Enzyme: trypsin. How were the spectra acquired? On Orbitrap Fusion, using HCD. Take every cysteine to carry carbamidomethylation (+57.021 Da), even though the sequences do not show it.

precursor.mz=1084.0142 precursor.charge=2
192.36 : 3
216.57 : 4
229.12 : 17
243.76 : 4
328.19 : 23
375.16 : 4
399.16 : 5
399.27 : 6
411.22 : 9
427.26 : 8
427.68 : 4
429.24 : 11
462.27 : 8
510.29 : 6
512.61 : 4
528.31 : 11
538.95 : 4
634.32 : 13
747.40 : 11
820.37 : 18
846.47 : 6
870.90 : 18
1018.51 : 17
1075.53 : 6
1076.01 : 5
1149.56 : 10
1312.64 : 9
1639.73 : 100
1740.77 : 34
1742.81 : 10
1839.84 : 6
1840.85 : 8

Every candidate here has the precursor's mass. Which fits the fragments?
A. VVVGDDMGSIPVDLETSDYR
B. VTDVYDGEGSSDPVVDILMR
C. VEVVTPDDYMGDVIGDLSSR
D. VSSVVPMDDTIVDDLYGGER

C - VEVVTPDDYMGDVIGDLSSR. Match counts for b and y ions: 0 for A, 0 for B, 16 for C and 0 for D.

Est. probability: 99%
Marked peaks:
- b_2, 229.12
- b_3, 328.19
- b_4, 427.26
- internal EVVT, 429.24
- y_4, 462.27
- b_5-H2O, 510.29
- b_5, 528.31
- y_6, 634.32
- y_7, 747.40
- y_15++, 820.37
- y_8, 846.47
- y_16++, 870.90
- y_10, 1018.51
- y_11, 1149.56
- y_12, 1312.64
- y_15, 1639.73
- y_16, 1740.77
- y_17, 1839.84
- y_17 13C, 1840.85